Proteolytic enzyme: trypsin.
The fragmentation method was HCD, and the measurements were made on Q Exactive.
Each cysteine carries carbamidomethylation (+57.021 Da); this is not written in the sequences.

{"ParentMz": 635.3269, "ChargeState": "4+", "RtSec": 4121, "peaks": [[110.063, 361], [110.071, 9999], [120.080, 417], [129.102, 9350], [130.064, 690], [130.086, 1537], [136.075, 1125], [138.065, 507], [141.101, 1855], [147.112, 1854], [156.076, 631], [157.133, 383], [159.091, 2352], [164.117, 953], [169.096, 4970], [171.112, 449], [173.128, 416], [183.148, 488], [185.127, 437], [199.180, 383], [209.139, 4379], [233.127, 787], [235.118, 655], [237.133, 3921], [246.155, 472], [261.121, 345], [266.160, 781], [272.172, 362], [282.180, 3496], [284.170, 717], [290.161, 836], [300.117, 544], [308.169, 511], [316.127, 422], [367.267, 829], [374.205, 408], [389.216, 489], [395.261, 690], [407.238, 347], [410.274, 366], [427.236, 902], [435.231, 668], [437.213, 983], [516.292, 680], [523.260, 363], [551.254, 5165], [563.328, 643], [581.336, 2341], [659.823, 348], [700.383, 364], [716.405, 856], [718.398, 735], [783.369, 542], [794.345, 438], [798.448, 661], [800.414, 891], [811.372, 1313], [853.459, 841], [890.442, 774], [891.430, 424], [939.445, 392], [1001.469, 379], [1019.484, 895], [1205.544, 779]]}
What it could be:
  HVAENPYKPAIIWEGDHPSLHK (prob. 99%)
Precursor mass error: -1.2 ppm; Explained intensity: 84%; Backbone bonds with an ion: 13 of 21; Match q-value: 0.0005; Measured neutral mass: 2537.278 Da; Order not shown by the fragments: H1-V2, P6-Y7, P9-I11, I12-W13, G15-D16, P18-L20
Labelled peaks:
- b2-H2O^2, 110.06
- imm(H), 110.07
- y1-H2O, 129.10
- y1-NH3, 130.09
- imm(Y), 136.08
- internal PA-CO, 141.10
- y1, 147.11
- internal AI-CO, 157.13
- imm(W), 159.09
- internal PA, 169.10
- internal VA, 171.11
- internal AI, 185.13
- a2, 209.14
- internal PY-CO, 233.13
- internal HP, 235.12
- b2, 237.13
- internal PY, 261.12
- y2-H2O, 266.16
- internal PAI, 282.18
- y2, 284.17
- b3-H2O, 290.16
- b3, 308.17
- internal WE, 316.13
- internal PYK, 389.22
- internal PAII, 395.26
- internal KPAI, 410.27
- internal HPSL, 435.23
- b4, 437.21
- a5, 523.26
- b5, 551.25
- y5-H2O, 563.33
- y5, 581.34
- y11^2, 659.82
- y6-H2O, 700.38
- y6, 718.40
- a7, 783.37
- b7-NH3, 794.35
- y14^2, 800.41
- b7, 811.37
- y8, 890.44
- y9-H2O, 1001.47
- y9, 1019.48